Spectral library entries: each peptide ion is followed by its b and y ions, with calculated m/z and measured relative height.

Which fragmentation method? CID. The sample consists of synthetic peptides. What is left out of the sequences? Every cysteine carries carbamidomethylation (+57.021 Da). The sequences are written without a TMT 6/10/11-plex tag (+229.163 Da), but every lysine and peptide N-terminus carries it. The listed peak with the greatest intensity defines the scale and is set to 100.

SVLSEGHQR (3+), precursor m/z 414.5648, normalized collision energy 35
• mz 175.119; intensity 11; assignment y1
• mz 220.622; intensity 15; assignment y3++
• mz 249.133; intensity 34; assignment y4++
• mz 303.178; intensity 18; assignment y2
• mz 313.654; intensity 6; assignment y5++
• mz 317.202; intensity 14; assignment b1
• mz 357.170; intensity 20; assignment y6++
• mz 440.236; intensity 18; assignment y3
• mz 463.246; intensity 3; assignment y8++
• mz 470.258; intensity 17; assignment b7++
• mz 497.258; intensity 69; assignment y4
• mz 529.355; intensity 35; assignment b3
• mz 534.288; intensity 10; assignment b8++
• mz 616.387; intensity 100; assignment b4
• mz 626.300; intensity 13; assignment y5
• mz 713.333; intensity 13; assignment y6
• mz 745.429; intensity 9; assignment b5
• mz 802.451; intensity 6; assignment b6

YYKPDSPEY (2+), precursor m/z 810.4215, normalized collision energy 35
• mz 393.234; intensity 2; assignment b1
• mz 408.177; intensity 1; assignment y3
• mz 495.209; intensity 2; assignment y4
• mz 556.297; intensity 2; assignment b2
• mz 563.321; intensity 100; assignment b5++
• mz 606.837; intensity 4; assignment b6++
• mz 707.288; intensity 2; assignment y6
• mz 719.885; intensity 14; assignment b8++
• mz 913.555; intensity 5; assignment b3
• mz 1064.546; intensity 1; assignment y7
• mz 1125.635; intensity 5; assignment b5
• mz 1212.667; intensity 1; assignment b6
• mz 1227.609; intensity 2; assignment y8

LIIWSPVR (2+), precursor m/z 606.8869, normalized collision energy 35
• mz 175.119; intensity 11; assignment y1
• mz 229.640; intensity 6; assignment y4++
• mz 274.187; intensity 1; assignment y2
• mz 343.254; intensity 67; assignment b1
• mz 371.240; intensity 10; assignment y3
• mz 456.338; intensity 66; assignment b2
• mz 458.272; intensity 17; assignment y4
• mz 569.422; intensity 57; assignment b3
• mz 644.352; intensity 44; assignment y5
• mz 755.502; intensity 36; assignment b4
• mz 757.436; intensity 69; assignment y6
• mz 842.534; intensity 73; assignment b5
• mz 870.520; intensity 100; assignment y7
• mz 939.586; intensity 2; assignment b6
• mz 1038.655; intensity 41; assignment b7

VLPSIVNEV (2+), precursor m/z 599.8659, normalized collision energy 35
• mz 247.129; intensity 4; assignment y2
• mz 329.239; intensity 4; assignment b1
• mz 361.172; intensity 30; assignment y3
• mz 442.323; intensity 39; assignment b2
• mz 460.240; intensity 17; assignment y4
• mz 573.324; intensity 22; assignment y5
• mz 626.407; intensity 9; assignment b4
• mz 739.492; intensity 83; assignment b5
• mz 757.409; intensity 17; assignment y7
• mz 838.560; intensity 100; assignment b6
• mz 952.603; intensity 22; assignment b7

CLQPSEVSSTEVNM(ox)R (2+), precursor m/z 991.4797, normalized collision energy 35
• mz 390.201; intensity 17; assignment b1
• mz 503.285; intensity 17; assignment b2
• mz 627.785; intensity 17; assignment y11++
• mz 631.344; intensity 100; assignment b3
• mz 944.471; intensity 33; assignment b6
• mz 1351.616; intensity 50; assignment y12

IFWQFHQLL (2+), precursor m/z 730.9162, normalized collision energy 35
• mz 343.254; intensity 1; assignment b1
• mz 373.245; intensity 1; assignment y3
• mz 490.323; intensity 1; assignment b2
• mz 510.303; intensity 4; assignment y4
• mz 544.798; intensity 15; assignment b6++
• mz 608.827; intensity 100; assignment b7++
• mz 657.372; intensity 3; assignment y5
• mz 665.369; intensity 79; assignment b8++
• mz 676.402; intensity 2; assignment b3
• mz 804.461; intensity 6; assignment b4
• mz 951.529; intensity 13; assignment b5
• mz 1088.588; intensity 12; assignment b6
• mz 1118.578; intensity 2; assignment y8

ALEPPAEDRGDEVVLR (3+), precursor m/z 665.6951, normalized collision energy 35
• mz 288.203; intensity 1; assignment y2
• mz 301.207; intensity 6; assignment b1
• mz 387.271; intensity 1; assignment y3
• mz 414.291; intensity 8; assignment b2
• mz 472.270; intensity 34; assignment y8++
• mz 486.340; intensity 11; assignment y4
• mz 529.783; intensity 38; assignment y9++
• mz 543.334; intensity 61; assignment b3
• mz 594.304; intensity 1; assignment y10++
• mz 604.827; intensity 5; assignment b9++
• mz 615.382; intensity 22; assignment y5
• mz 629.823; intensity 3; assignment y11++
• mz 633.338; intensity 1; assignment b10++
• mz 640.387; intensity 3; assignment b4
• mz 678.349; intensity 1; assignment y12++
• mz 690.852; intensity 34; assignment b11++
• mz 726.876; intensity 100; assignment y13++
• mz 730.409; intensity 2; assignment y6
• mz 755.373; intensity 13; assignment b12++
• mz 787.431; intensity 9; assignment y7
• mz 791.397; intensity 4; assignment y14++
• mz 804.907; intensity 14; assignment b13++
• mz 808.477; intensity 3; assignment b6
• mz 847.939; intensity 8; assignment y15++
• mz 854.441; intensity 25; assignment b14++
• mz 910.983; intensity 19; assignment b15++
• mz 937.519; intensity 13; assignment b7
• mz 943.532; intensity 1; assignment y8
• mz 1052.546; intensity 9; assignment b8